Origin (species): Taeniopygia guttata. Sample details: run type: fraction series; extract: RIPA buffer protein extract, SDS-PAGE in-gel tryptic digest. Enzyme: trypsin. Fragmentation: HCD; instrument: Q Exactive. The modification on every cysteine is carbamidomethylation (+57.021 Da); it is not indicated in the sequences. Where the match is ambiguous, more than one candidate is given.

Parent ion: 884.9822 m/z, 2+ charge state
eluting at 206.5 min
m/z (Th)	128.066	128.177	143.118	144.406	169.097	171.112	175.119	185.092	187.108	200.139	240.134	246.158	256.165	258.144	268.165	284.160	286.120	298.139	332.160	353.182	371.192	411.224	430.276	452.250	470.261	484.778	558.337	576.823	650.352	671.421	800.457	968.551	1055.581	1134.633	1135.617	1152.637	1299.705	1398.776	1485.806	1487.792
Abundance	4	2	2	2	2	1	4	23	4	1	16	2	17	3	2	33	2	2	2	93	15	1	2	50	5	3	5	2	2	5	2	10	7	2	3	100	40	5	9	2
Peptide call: (+42.01)-AAVSVFPSPAELGAALAR 99%
PTMs: acetylation on the N-terminus
Theoretical neutral mass: 1767.9519 Da
Precursor mass error: -1.2 ppm
Intensity explained: 97%
Residues the ladder does not order: A1-A2, P9-A10, G13-A14, A15-L16
Ions assigned: y12 1152.64, b4-H2O 353.18, b5-H2O 452.25, y13 1299.71, b3 284.16, b2 185.09, a3 256.17, int AVS-H2O 240.13, b4 371.19, y10 968.55, y15 1485.81, y11 1055.58, y7 671.42, b5 470.26, y6 558.34, y14 1398.78, y1 175.12, int VS 187.11, int AVS 258.14, y10^2 484.78, y12-NH3 1135.62, y13^2 650.35, y12-H2O 1134.63, int AV-CO 143.12, int PA 169.10, y2 246.16, y12^2 576.82, y8 800.46, int FPS 332.16, y4 430.28, int PAE 298.14, int AV 171.11, int PAEL 411.22